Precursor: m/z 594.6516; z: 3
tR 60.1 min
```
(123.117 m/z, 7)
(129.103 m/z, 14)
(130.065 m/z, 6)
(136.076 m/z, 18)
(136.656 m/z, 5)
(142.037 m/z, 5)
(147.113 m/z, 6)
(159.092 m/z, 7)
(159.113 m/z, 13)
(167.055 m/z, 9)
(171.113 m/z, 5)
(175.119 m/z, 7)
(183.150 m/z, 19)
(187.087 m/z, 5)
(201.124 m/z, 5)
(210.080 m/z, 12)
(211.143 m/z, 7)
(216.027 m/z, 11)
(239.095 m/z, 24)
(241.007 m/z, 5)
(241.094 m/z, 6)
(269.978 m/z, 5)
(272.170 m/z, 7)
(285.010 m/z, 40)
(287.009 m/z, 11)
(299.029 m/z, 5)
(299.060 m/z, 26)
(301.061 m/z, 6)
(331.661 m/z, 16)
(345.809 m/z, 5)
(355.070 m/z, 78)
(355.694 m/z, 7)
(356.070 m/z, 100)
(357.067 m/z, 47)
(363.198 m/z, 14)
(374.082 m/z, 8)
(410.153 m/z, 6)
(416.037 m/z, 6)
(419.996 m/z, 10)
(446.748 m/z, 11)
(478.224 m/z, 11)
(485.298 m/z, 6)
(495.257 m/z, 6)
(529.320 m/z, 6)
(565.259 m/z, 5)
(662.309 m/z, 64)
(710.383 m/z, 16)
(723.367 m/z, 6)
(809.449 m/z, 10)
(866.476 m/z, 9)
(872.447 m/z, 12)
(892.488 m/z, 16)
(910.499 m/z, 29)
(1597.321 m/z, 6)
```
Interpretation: [+26.0157]-IGRIEDVTPIPSDSTR, probability 0.30
Ions assigned: 175.119 y1+, 363.198 y3+, 478.224 y4+, 565.259 y5+, 662.309 y6+, 331.661 y6++, 872.447 y8+, 710.383 b6+, 355.694 b6++, 809.449 b7+, 910.499 b8+, 892.488 b8-H2O+, 446.748 b8-H2O++

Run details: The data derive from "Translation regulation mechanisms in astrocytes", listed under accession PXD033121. The analysed material came from Mus musculus. Proteolysis was carried out with trypsin. Spectra were acquired by HCD fragmentation; the instrument was Q Exactive HF.